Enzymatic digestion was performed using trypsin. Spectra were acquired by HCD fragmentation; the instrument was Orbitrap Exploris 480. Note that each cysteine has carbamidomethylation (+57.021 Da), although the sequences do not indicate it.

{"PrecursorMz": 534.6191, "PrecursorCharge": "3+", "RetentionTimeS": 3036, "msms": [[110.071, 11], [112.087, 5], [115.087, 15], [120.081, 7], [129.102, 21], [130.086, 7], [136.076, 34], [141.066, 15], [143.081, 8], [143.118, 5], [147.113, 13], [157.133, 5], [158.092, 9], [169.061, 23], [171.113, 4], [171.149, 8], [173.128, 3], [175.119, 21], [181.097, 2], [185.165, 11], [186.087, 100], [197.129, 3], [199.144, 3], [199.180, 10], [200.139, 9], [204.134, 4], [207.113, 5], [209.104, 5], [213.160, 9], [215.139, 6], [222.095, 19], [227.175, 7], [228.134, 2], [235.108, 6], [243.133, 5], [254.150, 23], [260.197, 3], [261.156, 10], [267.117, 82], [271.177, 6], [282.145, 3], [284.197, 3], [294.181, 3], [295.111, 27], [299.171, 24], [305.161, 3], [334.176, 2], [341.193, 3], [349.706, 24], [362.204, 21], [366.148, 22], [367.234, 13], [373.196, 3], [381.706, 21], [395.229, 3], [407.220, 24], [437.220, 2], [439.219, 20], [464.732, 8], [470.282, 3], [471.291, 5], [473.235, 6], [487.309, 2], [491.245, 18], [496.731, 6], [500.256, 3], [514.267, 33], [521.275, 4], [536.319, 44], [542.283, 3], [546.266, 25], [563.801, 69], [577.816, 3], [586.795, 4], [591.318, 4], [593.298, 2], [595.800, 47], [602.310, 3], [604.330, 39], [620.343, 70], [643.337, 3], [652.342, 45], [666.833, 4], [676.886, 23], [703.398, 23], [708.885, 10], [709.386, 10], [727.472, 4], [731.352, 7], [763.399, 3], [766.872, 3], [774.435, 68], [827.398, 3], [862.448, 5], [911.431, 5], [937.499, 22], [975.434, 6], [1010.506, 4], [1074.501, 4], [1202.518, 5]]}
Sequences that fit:
  ANILVVDDQM[Oxidation]GVRR	99%
PTMs: oxidation on M10; Elemental formula: C66H116N22O22S; Theoretical neutral mass: 1600.8355 Da; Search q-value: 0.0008; Residues the ladder does not order: A1-N2, Q9-M10, G11-R13
Ions assigned: 186.09 [b2], 620.34 [y11-CH4SO++], 563.80 [y10-CH4SO++], 595.80 [y10++], 652.34 [y11++], 514.27 [y9-CH4SO++], 546.27 [y9++], 299.17 [b3], 349.71 [y6-CH4SO++], 407.22 [y7-CH4SO++], 169.06 [b2-NH3], 676.89 [y12-CH4SO++], 175.12 [y1], 381.71 [y6++], 439.22 [y7++], 709.39 [y12++ isotope], 708.89 [y12++], 158.09 [a2], 464.73 [y8-CH4SO++], 271.18 [a3], 496.73 [y8++], 975.43 [y8-NH3], 112.09 [imm R-NH3], 586.80 [y10-H2O++], 1074.50 [y9-NH3], 282.15 [b3-NH3], 395.23 [b4-NH3], 470.28 [y4-NH3], 373.20 [y6-NH3++], 643.34 [y11-H2O++], 487.31 [y4]
Likely interfering peptide: MYAVIETGGK [z=2] - 147.11 [y1], 204.13 [y2], 261.16 [y3], 295.11 [b2], 362.20 [y4], 366.15 [b3], 491.25 [y5], 604.33 [y6], 703.40 [y7], 774.44 [y8], 937.50 [y9]